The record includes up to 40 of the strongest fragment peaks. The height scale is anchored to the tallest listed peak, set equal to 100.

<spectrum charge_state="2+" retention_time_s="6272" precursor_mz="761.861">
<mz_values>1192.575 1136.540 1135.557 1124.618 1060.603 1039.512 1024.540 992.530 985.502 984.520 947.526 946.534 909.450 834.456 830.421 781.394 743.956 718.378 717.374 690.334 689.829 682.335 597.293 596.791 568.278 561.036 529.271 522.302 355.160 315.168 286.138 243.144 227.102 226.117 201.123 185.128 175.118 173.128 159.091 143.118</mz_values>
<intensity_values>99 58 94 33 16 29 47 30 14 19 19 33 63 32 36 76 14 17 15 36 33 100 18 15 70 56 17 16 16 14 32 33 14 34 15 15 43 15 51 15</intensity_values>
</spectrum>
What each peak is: 175.118 y1 +R; 522.302 y4 +SFL; 682.335 y5 +C[Carbamidomethyl]; 781.394 y6 +V; 909.450 y7 +Q; 1135.557 y9 +PE; 568.278 y9²⁺; 1192.575 y10 +G; 596.791 y10²⁺; 689.829 y11²⁺ +W; 227.102 internal PE; 355.160 internal PEQ; 159.091 Imm-W; 597.293 y10²⁺ iso1; 690.334 y11²⁺ iso1
Leading candidate: [Carbamyl]-TWGPEQVC[Carbamidomethyl]SFLR (prob. 0.99)
Modified residues: carbamylation on the N-terminus and carbamidomethylation on C8
Elemental formula: C67H99N19O20S
Monoisotopic mass: 1521.7034 Da
Intensity explained: 53%
Backbone bonds with an ion: 8 of 11
Source protein: Deoxynucleoside triphosphate triphosphohydrolase SAMHD1 (SAMHD1, Q9Y3Z3)
Organism: Homo sapiens
Residues the ladder does not order: P4-E5, S9-L11

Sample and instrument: Source species: Homo sapiens. Experimental condition: strain: NB4; material: cells; medium: RPMI-1640; method: label-free nanoLC-MS/MS, Q Exactive, Top10 HCD. The protease used was trypsin. Fragment ions were generated by HCD.